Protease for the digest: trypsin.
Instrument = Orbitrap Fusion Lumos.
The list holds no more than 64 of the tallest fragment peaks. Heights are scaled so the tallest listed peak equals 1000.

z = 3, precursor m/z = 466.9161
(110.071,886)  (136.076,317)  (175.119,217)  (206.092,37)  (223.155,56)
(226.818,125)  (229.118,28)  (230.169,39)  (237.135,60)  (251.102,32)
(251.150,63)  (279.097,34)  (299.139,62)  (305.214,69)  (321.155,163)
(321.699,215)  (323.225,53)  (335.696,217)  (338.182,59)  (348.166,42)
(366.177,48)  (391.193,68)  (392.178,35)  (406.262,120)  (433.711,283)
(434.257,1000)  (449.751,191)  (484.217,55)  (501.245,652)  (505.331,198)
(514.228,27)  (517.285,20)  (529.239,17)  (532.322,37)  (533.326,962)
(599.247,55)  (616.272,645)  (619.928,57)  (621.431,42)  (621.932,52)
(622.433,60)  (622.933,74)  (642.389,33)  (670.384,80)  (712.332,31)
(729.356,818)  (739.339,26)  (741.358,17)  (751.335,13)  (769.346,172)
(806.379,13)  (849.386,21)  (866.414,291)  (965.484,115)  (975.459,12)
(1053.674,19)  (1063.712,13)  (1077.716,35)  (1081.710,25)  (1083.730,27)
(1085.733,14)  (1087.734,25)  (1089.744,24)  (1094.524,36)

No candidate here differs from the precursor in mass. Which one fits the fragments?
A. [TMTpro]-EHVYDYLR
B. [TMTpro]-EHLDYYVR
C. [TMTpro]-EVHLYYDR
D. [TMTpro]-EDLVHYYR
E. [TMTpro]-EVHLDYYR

Candidate E, [TMTpro]-EVHLDYYR. Looking at matched b and y ions, we get 6 for A, 3 for B, 10 for C, 6 for D and 13 for E.

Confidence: 0.99
Fragment matches: Imm-H at 110.071, Imm-Y at 136.076, y(1) at 175.119, internal HL-CO at 223.155, internal LD at 229.118, internal VH at 237.135, internal DY-CO at 251.102, internal HL at 251.150, internal DY at 279.097, whole tag at 305.214, y(2)-NH3 at 321.155, b(3)^2+ at 335.696, y(2) at 338.182, internal HLD at 366.177, a(1) at 406.262, y(6)^2+ at 433.711, b(1) at 434.257, b(5)^2+ at 449.751, y(3)-NH3 at 484.217, y(3) at 501.245, a(2) at 505.331, internal HLDY at 529.239, b(2) at 533.326, y(4)-NH3 at 599.247, y(4) at 616.272, a(3) at 642.389, b(3) at 670.384, y(5)-NH3 at 712.332, y(5) at 729.356, y(6)-NH3 at 849.386, y(6) at 866.414, y(7) at 965.484